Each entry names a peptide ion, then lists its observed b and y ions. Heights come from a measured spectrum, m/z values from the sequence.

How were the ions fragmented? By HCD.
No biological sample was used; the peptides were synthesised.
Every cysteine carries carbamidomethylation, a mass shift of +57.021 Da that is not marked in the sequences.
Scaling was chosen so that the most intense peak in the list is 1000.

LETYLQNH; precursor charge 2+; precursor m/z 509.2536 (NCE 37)
904.416: 90 (y7)
775.373: 790 (y6)
674.326: 360 (y5)
620.329: 50 (b5)
511.262: 690 (y4)
507.245: 1000 (b4)
452.712: 50 (y7 2+)
398.178: 330 (y3)
388.190: 50 (y6 2+)
344.182: 100 (b3)
270.120: 1000 (y2)
243.134: 890 (b2)
156.077: 660 (y1)

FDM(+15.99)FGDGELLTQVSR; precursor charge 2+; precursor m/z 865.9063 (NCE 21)
1556.694: 50 (b14)
1469.662: 170 (b13)
1468.710: 20 (y13)
1370.593: 100 (b12)
1321.675: 430 (y12)
1242.535: 140 (b11)
1174.606: 650 (y11)
1141.487: 360 (b10)
1117.585: 250 (y10)
1028.403: 260 (b9)
1002.558: 580 (y9)
945.536: 150 (y8)
915.319: 290 (b8)
816.494: 580 (y7)
792.372: 120 (y14 2+)
786.276: 50 (b7)
734.859: 610 (y13 2+)
729.255: 380 (b6)
703.410: 650 (y6)
661.341: 40 (y12 2+)
614.228: 120 (b5)
590.326: 1000 (y5)
557.206: 240 (b4)
489.278: 420 (y4)
410.138: 540 (b3)
361.219: 360 (y3)
263.103: 30 (b2)
262.151: 580 (y2)
175.119: 150 (y1)

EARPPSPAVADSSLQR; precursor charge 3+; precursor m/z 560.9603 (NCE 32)
946.495: 150 (y9)
905.484: 120 (b9)
875.458: 330 (y8)
806.416: 740 (b8)
776.390: 1000 (y7)
735.378: 90 (b7)
705.353: 660 (y6)
638.326: 340 (b6)
590.326: 530 (y5)
522.278: 50 (y10 2+)
503.294: 170 (y4)
488.764: 50 (b10 2+)
473.751: 50 (y9 2+)
453.246: 100 (b9 2+)
416.262: 50 (y3)
403.711: 150 (b8 2+)
368.193: 180 (b7 2+)
357.188: 60 (b3)
175.119: 170 (y1)

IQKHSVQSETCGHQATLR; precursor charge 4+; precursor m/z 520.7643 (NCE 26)
855.902: 115 (y15 2+)
787.373: 104 (y14 2+)
746.852: 31 (b13 2+)
743.857: 31 (y13 2+)
694.323: 458 (y12 2+)
693.404: 73 (b6)
678.322: 73 (b12 2+)
656.322: 604 (y17 3+)
630.294: 760 (y11 2+)
613.636: 1000 (y16 3+)
594.336: 21 (b5)
588.346: 250 (y5)
586.777: 146 (y10 2+)
570.937: 323 (y15 3+)
564.602: 21 (b15 3+)
540.923: 135 (b14 3+)
522.256: 344 (y9 2+)
519.272: 73 (b9 2+)
498.237: 198 (b13 3+)
471.732: 83 (y8 2+)
463.218: 125 (y12 3+)
460.288: 229 (y4)
454.751: 21 (b8 2+)
411.235: 135 (b7 2+)
391.717: 62 (y7 2+)
389.251: 31 (y3)
363.206: 62 (y6 2+)
347.206: 250 (b6 2+)
297.672: 62 (b5 2+)
242.150: 198 (b2)
175.119: 73 (y1)

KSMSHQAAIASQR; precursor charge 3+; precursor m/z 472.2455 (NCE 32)
1068.554: 30 (y10)
844.464: 290 (y8)
841.398: 110 (b8)
770.361: 30 (b7)
716.405: 780 (y7)
645.368: 830 (y6)
643.817: 470 (y12 2+)
600.301: 80 (y11 2+)
574.331: 660 (y5)
571.266: 360 (b5)
534.781: 140 (y10 2+)
491.265: 190 (y9 2+)
477.745: 20 (b9 2+)
461.247: 1000 (y4)
421.203: 280 (b8 2+)
390.210: 340 (y3)
385.684: 290 (b7 2+)
350.166: 370 (b6 2+)
303.178: 50 (y2)
286.136: 150 (b5 2+)
216.134: 20 (b2)
175.119: 250 (y1)

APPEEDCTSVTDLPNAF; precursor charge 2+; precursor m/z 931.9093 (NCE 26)
1512.652: 40 (b14)
1415.599: 450 (b13)
1302.515: 190 (b12)
1187.489: 70 (b11)
1086.441: 130 (b10)
987.372: 60 (b9)
777.378: 60 (y7)
639.262: 30 (b6)
561.303: 90 (y5)
524.235: 60 (b5)
448.219: 1000 (y4)
351.166: 30 (y3)
237.123: 30 (y2)
169.097: 30 (b2)
166.086: 30 (y1)

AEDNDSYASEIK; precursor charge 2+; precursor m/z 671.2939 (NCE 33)
1270.543: 31 (y11)
1141.501: 954 (y10)
1026.474: 354 (y9)
912.431: 431 (y8)
797.404: 723 (y7)
710.372: 584 (y6)
547.309: 662 (y5)
545.184: 77 (b5)
476.271: 615 (y4)
430.157: 31 (b4)
389.239: 123 (y3)
316.114: 261 (b3)
260.197: 431 (y2)
201.087: 1000 (b2)
147.113: 354 (y1)

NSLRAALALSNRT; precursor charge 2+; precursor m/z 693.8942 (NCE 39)
1111.622: 158 (b11)
997.579: 184 (b10)
916.521: 658 (y9)
910.547: 342 (b9)
845.484: 500 (y8)
797.463: 895 (b8)
774.447: 395 (y7)
726.426: 474 (b7)
661.363: 526 (y6)
636.873: 53 (y12 2+)
634.365: 500 (b12 2+)
613.342: 237 (b6)
593.357: 105 (y11 2+)
590.326: 263 (y5)
542.305: 105 (b5)
536.815: 79 (y10 2+)
499.293: 26 (b10 2+)
477.242: 263 (y4)
471.267: 474 (b4)
399.235: 79 (b8 2+)
390.210: 105 (y3)
363.716: 26 (b7 2+)
315.166: 263 (b3)
307.174: 105 (b6 2+)
276.167: 105 (y2)
202.082: 1000 (b2)
120.066: 53 (y1)

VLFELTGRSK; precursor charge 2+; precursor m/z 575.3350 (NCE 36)
1050.594: 90 (y9)
937.510: 1000 (y8)
790.442: 580 (y7)
661.399: 630 (y6)
548.315: 460 (y5)
525.801: 70 (y9 2+)
489.271: 40 (b4)
469.259: 180 (y8 2+)
447.267: 180 (y4)
395.725: 40 (y7 2+)
360.228: 60 (b3)
331.203: 40 (y6 2+)
234.145: 20 (y2)
213.160: 410 (b2)
147.113: 30 (y1)

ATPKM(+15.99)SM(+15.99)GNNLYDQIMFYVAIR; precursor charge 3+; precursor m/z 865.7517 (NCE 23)
1418.714: 278 (y11)
1255.650: 278 (y10)
1212.081: 222 (y20 2+)
1140.623: 167 (y9)
1012.565: 278 (y8)
914.407: 111 (b16 2+)
899.481: 1000 (y7)
848.887: 444 (b15 2+)
792.345: 333 (b14 2+)
768.440: 389 (y6)
728.316: 56 (b13 2+)
670.802: 167 (b12 2+)
621.372: 222 (y5)
589.271: 333 (b11 2+)
532.729: 111 (b10 2+)
458.309: 111 (y4)
359.240: 167 (y3)
175.119: 111 (y1)

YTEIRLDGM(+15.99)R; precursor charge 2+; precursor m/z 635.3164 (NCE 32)
891.457: 1000 (b7)
438.740: 428 (y7 2+)
379.176: 571 (y3)
265.118: 143 (b2)
175.119: 428 (y1)

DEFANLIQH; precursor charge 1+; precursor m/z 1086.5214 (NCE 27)
971.495: 60 (y8)
931.452: 100 (b8)
842.452: 130 (y7)
803.393: 320 (b7)
695.383: 90 (y6)
690.309: 1000 (b6)
624.346: 190 (y5)
577.225: 300 (b5)
510.303: 150 (y4)
463.182: 130 (b4)
397.219: 390 (y3)
392.145: 150 (b3)
284.135: 330 (y2)
245.077: 50 (b2)
156.077: 190 (y1)

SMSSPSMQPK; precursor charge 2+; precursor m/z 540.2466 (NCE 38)
861.413: 680 (y8)
774.381: 250 (y7)
687.349: 1000 (y6)
590.297: 360 (y5)
503.265: 160 (y4)
490.197: 80 (b5)
393.144: 40 (b4)
372.224: 100 (y3)
344.178: 330 (y6 2+)
306.112: 170 (b3)
244.166: 810 (y2)
219.080: 660 (b2)
147.113: 560 (y1)